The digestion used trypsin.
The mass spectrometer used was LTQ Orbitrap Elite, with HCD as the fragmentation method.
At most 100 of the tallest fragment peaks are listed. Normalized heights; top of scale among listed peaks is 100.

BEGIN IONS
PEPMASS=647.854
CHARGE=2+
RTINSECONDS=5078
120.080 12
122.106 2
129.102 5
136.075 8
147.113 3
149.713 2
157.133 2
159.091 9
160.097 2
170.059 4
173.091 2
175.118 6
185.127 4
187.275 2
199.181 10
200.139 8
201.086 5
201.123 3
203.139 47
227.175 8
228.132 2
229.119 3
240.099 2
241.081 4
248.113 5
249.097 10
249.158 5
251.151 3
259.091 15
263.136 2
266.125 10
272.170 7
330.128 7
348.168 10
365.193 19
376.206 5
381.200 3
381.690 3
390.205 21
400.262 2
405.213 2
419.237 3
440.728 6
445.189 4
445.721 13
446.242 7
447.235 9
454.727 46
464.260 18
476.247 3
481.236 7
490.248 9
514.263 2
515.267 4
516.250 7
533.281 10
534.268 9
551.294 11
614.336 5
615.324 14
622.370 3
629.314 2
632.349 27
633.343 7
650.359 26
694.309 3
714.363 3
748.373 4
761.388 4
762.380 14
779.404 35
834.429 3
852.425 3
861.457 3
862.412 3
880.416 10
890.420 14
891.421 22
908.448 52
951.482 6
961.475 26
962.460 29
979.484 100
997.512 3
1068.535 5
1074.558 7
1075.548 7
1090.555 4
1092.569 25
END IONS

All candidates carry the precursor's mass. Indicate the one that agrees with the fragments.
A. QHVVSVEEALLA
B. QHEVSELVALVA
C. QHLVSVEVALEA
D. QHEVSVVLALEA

A fits best.

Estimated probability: 0.99
Peak annotations:
- b9+, 979.484
- b8+, 908.448
- y2+, 203.139
- b8++, 454.727
- b7+, 779.404
- b9-NH3+, 962.460
- b6-H2O+, 632.349
- b9-H2O+, 961.475
- b6+, 650.359
- b10+, 1092.569
- b8-NH3+, 891.421
- b7++, 390.205
- b3+, 365.193
- b4+, 464.260
- EE internal, 259.091
- b7-NH3+, 762.380
- b8-H2O++, 445.721
- b5+, 551.294
- b5-H2O+, 533.281
- LL-CO internal, 199.181
- b2-NH3+, 249.097
- b3-NH3+, 348.168
- b2+, 266.125
- b9++, 490.248
- b4-NH3+, 447.235
- b5-NH3+, 534.268
- LL internal, 227.175
- b10-NH3+, 1075.548
- b10-H2O+, 1074.558
- b9-H2O++, 481.236
- EEA internal, 330.128
- a9+, 951.482
- EA internal, 201.086
- b2-H2O+, 248.113
- EE-H2O internal, 241.081
- y2-H2O+, 185.127
- b7-H2O+, 761.388
- VE internal, 229.119
- VE-CO internal, 201.123
- a6+, 622.370
- b7-H2O++, 381.200
- b7-NH3++, 381.690
- EA-CO internal, 173.091